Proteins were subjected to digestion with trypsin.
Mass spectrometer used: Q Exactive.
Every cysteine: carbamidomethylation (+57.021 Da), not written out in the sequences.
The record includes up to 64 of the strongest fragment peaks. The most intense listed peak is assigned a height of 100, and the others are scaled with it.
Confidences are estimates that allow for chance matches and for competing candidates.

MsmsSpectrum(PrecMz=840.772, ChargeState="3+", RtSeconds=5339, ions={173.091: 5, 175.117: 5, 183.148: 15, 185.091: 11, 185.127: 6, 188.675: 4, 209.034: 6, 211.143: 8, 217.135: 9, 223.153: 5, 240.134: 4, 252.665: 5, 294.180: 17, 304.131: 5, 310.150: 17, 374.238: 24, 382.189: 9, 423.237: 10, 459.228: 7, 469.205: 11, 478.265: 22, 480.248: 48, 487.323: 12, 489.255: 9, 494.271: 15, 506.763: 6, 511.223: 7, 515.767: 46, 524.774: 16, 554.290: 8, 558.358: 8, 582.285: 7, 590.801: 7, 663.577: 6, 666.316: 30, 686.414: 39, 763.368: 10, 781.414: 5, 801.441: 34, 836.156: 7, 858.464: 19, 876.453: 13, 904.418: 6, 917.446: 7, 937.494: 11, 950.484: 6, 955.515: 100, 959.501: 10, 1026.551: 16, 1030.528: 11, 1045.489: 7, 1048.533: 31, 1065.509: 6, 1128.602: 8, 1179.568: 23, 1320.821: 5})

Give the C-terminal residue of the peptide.
Lysine, symbol K.

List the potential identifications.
{"ATHLAGDPITAMLTTAPGN[Deamidated]GAAIGGLK": 0.99}

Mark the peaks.
173.091 [b2], 183.148 [PI-CO internal], 185.127 [LA internal], 211.143 [PI internal], 304.131 [TAM internal], 310.150 [b3], 374.238 [y4], 382.189 [b8^2], 423.237 [b4], 469.205 [PGN[Deamidated]GAA internal], 478.265 [y11^2], 480.248 [b10-H2O^2], 487.323 [y5], 489.255 [b10^2], 494.271 [b5], 515.767 [b11-H2O^2], 524.774 [b11^2], 558.358 [y6], 666.316 [b7], 686.414 [y8], 763.368 [b8], 801.441 [y9], 858.464 [y10], 876.453 [b9], 955.515 [y11], 959.501 [b10-H2O], 1026.551 [y12], 1030.528 [b11-H2O], 1048.533 [b11], 1179.568 [b12]